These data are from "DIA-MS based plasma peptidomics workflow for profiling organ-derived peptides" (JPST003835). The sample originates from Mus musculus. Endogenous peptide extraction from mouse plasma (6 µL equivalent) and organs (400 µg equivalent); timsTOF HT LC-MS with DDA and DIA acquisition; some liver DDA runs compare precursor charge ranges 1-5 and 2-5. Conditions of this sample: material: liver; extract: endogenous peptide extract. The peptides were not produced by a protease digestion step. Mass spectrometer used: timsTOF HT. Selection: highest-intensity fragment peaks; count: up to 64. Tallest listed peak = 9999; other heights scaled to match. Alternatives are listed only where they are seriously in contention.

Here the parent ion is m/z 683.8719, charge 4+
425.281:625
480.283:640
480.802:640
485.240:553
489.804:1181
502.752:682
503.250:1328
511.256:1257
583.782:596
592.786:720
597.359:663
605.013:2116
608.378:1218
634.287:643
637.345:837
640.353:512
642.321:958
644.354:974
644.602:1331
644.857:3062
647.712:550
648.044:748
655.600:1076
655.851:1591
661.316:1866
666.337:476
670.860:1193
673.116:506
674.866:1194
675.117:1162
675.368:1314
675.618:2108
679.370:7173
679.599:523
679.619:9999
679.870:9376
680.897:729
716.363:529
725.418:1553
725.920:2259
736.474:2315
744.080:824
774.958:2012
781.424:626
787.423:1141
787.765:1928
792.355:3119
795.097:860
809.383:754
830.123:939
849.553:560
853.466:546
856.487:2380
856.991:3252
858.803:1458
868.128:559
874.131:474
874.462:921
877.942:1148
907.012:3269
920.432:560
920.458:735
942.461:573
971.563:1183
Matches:
1) GTSKESAMKTYVEKVDELKKKYGI | secure
Explained intensity: 74%; Protein match: Acyl-CoA-binding protein (Dbi, P31786); Position in protein: 64-87; Observed mass: 2731.458 Da; Order taken from the database: G1-T2, S3-E5, S6-A7, E13-D16, K21-I24
Fragment assignments: y4 at 480.28 | y5 +K at 608.38 | y6 +K at 736.47 | y7 +L at 849.55 | y7++ at 425.28 | y8++ +E at 489.80 | y12++ at 725.42 | y13++ +V at 774.96 | y14++ +Y at 856.49 | y15++ +T at 907.01 | y15+++ at 605.01 | y16+++ +K at 647.71 | y19+++ +SAM at 744.08 | y22+++ +SKE at 858.80 | y22++++ at 644.35 | b5 at 503.25 | b7 +SA at 661.32 | b8 +M at 792.36 | b9 +K at 920.46 | b10++ +T at 511.26 | b11++ +Y at 592.79 | b12++ +V at 642.32 | b16++ at 877.94 | b17++ +E at 942.46 | b18+++ +L at 666.34 | y8-H2O++ at 480.80 | b5-H2O at 485.24 | b11-H2O++ at 583.78 | precursor-H2O++++ at 679.37 | precursor-NH3++++ at 679.62 | y22++++ 13C at 644.60 | y22++++ 13C2 at 644.86 | y16+++ 13C at 648.04 | precursor-NH3++++ 13C at 679.87 | y12++ 13C at 725.92 | y14++ 13C at 856.99